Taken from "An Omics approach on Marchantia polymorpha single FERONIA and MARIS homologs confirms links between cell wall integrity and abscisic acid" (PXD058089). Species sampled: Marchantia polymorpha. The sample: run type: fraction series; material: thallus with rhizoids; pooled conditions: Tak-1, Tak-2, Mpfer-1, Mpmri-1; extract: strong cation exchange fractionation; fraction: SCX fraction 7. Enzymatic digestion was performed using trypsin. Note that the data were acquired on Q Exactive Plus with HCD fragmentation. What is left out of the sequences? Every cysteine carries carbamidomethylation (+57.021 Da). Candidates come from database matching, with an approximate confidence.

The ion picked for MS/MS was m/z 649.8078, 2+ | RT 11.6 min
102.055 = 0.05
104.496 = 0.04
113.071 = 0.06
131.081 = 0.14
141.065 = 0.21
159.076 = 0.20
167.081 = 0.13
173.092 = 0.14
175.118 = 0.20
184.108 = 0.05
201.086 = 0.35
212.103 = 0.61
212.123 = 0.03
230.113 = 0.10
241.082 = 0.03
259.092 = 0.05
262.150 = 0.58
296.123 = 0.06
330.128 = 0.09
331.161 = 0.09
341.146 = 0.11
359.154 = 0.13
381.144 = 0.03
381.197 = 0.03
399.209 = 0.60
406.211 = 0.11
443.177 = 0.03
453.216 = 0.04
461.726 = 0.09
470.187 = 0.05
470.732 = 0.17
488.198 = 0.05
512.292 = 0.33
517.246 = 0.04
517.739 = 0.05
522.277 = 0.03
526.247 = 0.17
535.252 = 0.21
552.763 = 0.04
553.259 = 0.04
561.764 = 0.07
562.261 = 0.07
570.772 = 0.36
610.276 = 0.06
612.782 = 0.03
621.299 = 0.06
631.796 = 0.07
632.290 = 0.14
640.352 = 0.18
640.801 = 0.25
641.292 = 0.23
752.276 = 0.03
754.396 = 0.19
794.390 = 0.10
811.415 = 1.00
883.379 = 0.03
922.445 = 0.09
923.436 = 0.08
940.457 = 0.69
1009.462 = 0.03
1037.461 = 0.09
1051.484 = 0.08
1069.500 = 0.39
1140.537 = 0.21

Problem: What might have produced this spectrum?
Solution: GTAEEGNQLHSR [very high]

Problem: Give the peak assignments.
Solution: y1 (175.118) | y2 (262.150) | y3 (399.209) | y4 (512.292) | y5 (640.352) | y6 (754.396) | y7 (811.415) | y7 2+ (406.211) | y8 (940.457) | y8 2+ (470.732) | y9 (1069.500) | y9 2+ (535.252) | y10 (1140.537) | y10 2+ (570.772) | y11 2+ (621.299) | b2 (159.076) | b3 (230.113) | b4 (359.154) | b5 (488.198) | b10 (1037.461) | y3-H2O (381.197) | y7-NH3 (794.390) | y8-H2O (922.445) | y8-NH3 (923.436) | y8-H2O 2+ (461.726) | y9-H2O (1051.484) | y9-H2O 2+ (526.247) | y10-H2O 2+ (561.764) | y10-NH3 2+ (562.261) | y11-NH3 2+ (612.782) | b2-H2O (141.065) | b3-H2O (212.103) | b4-H2O (341.146) | b5-H2O (470.187) | b9-NH3 (883.379) | a2 (131.081) | a4 (331.161) | a10 (1009.462) | p-H2O 2+ (640.801) | p-NH3 2+ (641.292) | int(TA) (173.092) | int(AE) (201.086) | int(EE-H2O) (241.082) | int(EE) (259.092) | int(AEE) (330.128) | immonium E (102.055)

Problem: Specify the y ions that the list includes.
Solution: y1, y2, y3, y4, y5, y6, y7, y8, y9, y10 and y11.

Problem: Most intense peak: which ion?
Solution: Peak m/z 811.415 -> y7: the last 7 residues (GNQLHSR), charge 1+.

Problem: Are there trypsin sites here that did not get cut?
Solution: It has none.

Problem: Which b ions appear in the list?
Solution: b2, b3, b4, b5 and b10.